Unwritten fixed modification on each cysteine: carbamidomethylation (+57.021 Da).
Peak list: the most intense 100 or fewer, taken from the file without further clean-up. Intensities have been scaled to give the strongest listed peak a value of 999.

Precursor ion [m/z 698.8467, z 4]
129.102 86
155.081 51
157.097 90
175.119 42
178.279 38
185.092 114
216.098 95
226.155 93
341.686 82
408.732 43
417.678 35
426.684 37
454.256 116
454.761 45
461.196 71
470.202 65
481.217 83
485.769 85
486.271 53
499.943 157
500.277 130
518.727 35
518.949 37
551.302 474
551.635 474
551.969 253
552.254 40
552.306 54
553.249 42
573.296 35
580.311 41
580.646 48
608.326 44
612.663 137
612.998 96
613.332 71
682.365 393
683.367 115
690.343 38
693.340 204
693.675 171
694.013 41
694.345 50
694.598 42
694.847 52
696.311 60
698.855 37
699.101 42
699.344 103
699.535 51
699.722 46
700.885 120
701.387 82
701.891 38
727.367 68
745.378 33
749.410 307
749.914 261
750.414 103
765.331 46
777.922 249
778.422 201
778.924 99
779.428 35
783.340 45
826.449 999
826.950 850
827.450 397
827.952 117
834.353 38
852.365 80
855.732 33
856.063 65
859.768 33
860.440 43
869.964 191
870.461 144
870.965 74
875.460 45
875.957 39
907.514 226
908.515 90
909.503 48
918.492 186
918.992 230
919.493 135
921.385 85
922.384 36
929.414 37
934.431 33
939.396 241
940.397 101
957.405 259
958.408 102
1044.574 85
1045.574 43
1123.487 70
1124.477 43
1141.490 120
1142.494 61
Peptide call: SQAGHAGSSSSPSPGPPMKHPKPSVHSR
Conf.: 99%
Mods: none; Molecular formula: C117H186N40O38S; Precursor error: +0.2 ppm; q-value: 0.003; Protein match: Nuclear transition protein 2 (Tnp2, P11378); Residues: 42-69; Protein's organism: Mus musculus; Peptide ends: one end was not made by the enzyme
Peak labels: 826.449 y(15)^2, 826.950 y(15)^2 isotope, 551.635 y(15)^3 isotope, 551.302 y(15)^3, 827.450 y(15)^2 2nd isotope, 682.365 y(6), 749.410 y(13)^2, 749.914 y(13)^2 isotope, 957.405 b(11), 551.969 y(15)^3 2nd isotope, 777.922 y(14)^2, 939.396 b(11)-18, 918.992 y(17)^2 isotope, 907.514 y(8), 778.422 y(14)^2 isotope, 869.964 y(16)^2, 918.492 y(17)^2, 499.943 y(13)^3, 870.461 y(16)^2 isotope, 612.663 y(17)^3, 919.493 y(17)^2 2nd isotope, 500.277 y(13)^3 isotope, 700.885 y(12)^2, 1141.490 b(13), 827.952 y(15)^2 3rd isotope, 454.256 y(8)^2, 683.367 y(6) isotope, 185.092 int(SP), 750.414 y(13)^2 2nd isotope, 958.408 b(11) isotope, 940.397 b(11)-18 isotope, 778.924 y(14)^2 2nd isotope, 612.998 y(17)^3 isotope, 216.098 b(2), 226.155 int(PK), 908.515 y(8) isotope, 157.097 int(SP-28), 1044.574 y(9), 481.217 b(5), 341.686 y(6)^2, 701.387 y(12)^2 isotope, 852.365 b(10)-18, 870.965 y(16)^2 2nd isotope, 613.332 y(17)^3 2nd isotope, 1123.487 b(13)-18, 470.202 b(11)-18^2, 1142.494 b(13) isotope, 696.311 b(8), 552.306 y(15)^3 3rd isotope, 694.847 p-17^4 isotope, 155.081 int(PG), 580.646 y(16)^3 isotope, 765.331 b(9)-18, 454.761 y(8)^2 isotope, 783.340 b(9), 608.326 int(PGPPMK), 1045.574 y(9) isotope, 694.598 p-17^4, 175.119 y(1), 580.311 y(16)^3, 552.254 b(6), 701.891 y(12)^2 2nd isotope, 426.684 b(10)-18^2, 929.414 a(11), 518.949 y(14)^3, 518.727 b(12)-18^2, 779.428 y(14)^2 3rd isotope, 859.768 y(26)^3, 934.431 b(20)-18^2

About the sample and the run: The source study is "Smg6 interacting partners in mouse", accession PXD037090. Material from Mus musculus was analysed. The study asks how the NMD endonuclease SMG6 acts in male germ cells and whether it links to the chromatoid body and the piRNA pathway. Testis lysates from adult mice were immunoprecipitated with anti-SMG6, anti-SMG7 or rabbit IgG control, and the bound proteins were identified by mass spectrometry. Sample details: material: chromatoid body from testis; genotype: control (Smg6 floxed, Ngn3-Cre negative); extract: DDX4 immunoprecipitation (chromatoid body isolation). Digested with trypsin. The measurements used LTQ Orbitrap Elite as the mass spectrometer and HCD for fragmentation.